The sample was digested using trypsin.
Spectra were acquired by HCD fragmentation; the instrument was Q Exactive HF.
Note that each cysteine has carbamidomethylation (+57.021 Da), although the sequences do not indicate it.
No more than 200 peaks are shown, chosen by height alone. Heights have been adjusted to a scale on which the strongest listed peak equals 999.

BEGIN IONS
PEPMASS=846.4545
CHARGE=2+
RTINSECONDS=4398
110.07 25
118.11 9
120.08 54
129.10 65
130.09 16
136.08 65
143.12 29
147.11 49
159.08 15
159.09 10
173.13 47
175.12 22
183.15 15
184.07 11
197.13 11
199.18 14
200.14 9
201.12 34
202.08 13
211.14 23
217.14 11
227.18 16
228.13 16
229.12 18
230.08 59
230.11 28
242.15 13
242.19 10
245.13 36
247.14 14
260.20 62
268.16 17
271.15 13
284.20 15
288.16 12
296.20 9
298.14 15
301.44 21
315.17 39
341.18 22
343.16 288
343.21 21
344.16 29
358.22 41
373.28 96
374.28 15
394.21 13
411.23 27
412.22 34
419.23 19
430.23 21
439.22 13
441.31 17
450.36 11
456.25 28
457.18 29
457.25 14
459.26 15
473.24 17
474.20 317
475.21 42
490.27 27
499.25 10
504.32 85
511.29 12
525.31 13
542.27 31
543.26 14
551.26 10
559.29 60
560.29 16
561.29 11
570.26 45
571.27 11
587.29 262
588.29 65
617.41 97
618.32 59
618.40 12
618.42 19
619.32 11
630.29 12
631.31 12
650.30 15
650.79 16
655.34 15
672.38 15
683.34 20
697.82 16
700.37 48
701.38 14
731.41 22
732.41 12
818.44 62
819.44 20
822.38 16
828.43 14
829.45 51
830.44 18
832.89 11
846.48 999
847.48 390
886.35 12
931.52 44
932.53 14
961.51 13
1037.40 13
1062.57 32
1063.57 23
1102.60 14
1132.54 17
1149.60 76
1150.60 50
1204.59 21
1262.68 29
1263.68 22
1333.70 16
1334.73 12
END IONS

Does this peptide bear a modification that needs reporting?
No, nothing to report.

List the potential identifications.
SISAALSMLSLGAAGNTK
P(correct): 99%

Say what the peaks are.
| m/z | ion |
|---|---|
| 1149.60 | y12 |
| 129.10 | y1-H2O |
| 818.44 | y9 |
| 618.32 | y7 |
| 1150.60 | y12+i |
| 147.11 | y1 |
| 173.13 | a2 |
| 931.52 | y10 |
| 412.22 | b5-H2O |
| 201.12 | b2 |
| 1062.57 | y11 |
| 1262.68 | y13 |
| 490.27 | y5 |
| 1063.57 | y11+i |
| 731.41 | y8 |
| 341.18 | b4-H2O |
| 1263.68 | y13+i |
| 430.23 | b5 |
| 819.44 | y9+i |
| 419.23 | y4 |
| 130.09 | y1-NH3 |
| 932.53 | y10+i |
| 961.51 | b10 |
| 525.31 | b6-H2O |
| 732.41 | y8+i |
| 288.16 | b3 |
| 619.32 | y7+i |

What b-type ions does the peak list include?
b2, b3, b5 and b10.